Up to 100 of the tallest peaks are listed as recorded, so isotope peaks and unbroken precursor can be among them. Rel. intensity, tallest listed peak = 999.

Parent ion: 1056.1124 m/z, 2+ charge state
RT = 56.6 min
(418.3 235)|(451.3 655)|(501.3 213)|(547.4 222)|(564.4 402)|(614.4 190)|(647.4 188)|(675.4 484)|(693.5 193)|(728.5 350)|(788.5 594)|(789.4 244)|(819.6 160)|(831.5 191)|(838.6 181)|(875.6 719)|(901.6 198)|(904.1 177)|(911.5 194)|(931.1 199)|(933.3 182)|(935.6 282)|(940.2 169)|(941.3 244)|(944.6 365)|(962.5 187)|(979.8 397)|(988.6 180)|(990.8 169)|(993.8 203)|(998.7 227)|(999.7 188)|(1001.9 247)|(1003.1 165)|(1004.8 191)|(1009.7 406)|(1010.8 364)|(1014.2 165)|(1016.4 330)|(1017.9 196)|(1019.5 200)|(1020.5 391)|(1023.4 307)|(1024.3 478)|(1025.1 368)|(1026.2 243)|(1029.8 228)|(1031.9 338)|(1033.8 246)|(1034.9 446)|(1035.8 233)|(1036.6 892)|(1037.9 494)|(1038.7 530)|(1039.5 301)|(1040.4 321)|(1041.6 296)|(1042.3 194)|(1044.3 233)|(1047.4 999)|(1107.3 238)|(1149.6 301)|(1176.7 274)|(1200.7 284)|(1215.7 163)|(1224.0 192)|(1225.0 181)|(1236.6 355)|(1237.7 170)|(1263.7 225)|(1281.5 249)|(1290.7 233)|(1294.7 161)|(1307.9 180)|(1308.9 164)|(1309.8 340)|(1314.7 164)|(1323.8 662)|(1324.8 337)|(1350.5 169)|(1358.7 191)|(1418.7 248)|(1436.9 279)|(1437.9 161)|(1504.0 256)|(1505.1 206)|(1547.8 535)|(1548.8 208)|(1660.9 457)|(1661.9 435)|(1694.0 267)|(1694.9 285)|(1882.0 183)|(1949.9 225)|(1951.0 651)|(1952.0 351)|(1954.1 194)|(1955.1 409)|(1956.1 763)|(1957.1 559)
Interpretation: (tmtpro)-IEQISSITNQELK(tmtpro) (0.99)
PTMs: a TMTpro tag on the N-terminus and a TMTpro tag on K13
Theoretical neutral mass: 2110.2131 Da
Bonds covered: 12 of 12
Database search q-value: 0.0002
From protein: Intraflagellar transport protein 74 homolog (IFT74, Q96LB3)
Location: 407-419
Residues the ladder does not order: none
Explained peaks:
418.3: b1+
451.3: y1+
547.4: b2+
564.4: y2+
647.4: a3+
675.4: b3+
693.5: y3+
788.5: b4+
789.4: b4+ isotope
875.6: b5+
935.6: y5+
944.6: b6-H2O+
962.5: b6+
1036.6: y6+
1047.4: parent-H2O++
1149.6: y7+
1176.7: b8+
1236.6: y8+
1237.7: y8+ isotope
1290.7: b9+
1323.8: y9+
1324.8: y9+ isotope
1418.7: b10+
1436.9: y10+
1437.9: y10+ isotope
1547.8: b11+
1548.8: b11+ isotope
1660.9: b12+
1661.9: b12+ isotope
1694.0: y12+
1694.9: y12+ isotope

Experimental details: Sampled organism(s): Homo sapiens. Sample conditions: strain: HEK293T; material: cultured cells; extract: AHA-labelled newly synthesized proteins, streptavidin enrichment. Proteins were cut into peptides with trypsin. MS instrument: Orbitrap Fusion Lumos | fragmentation: CID. MS2 resolution: low (0.5 m/z tolerance).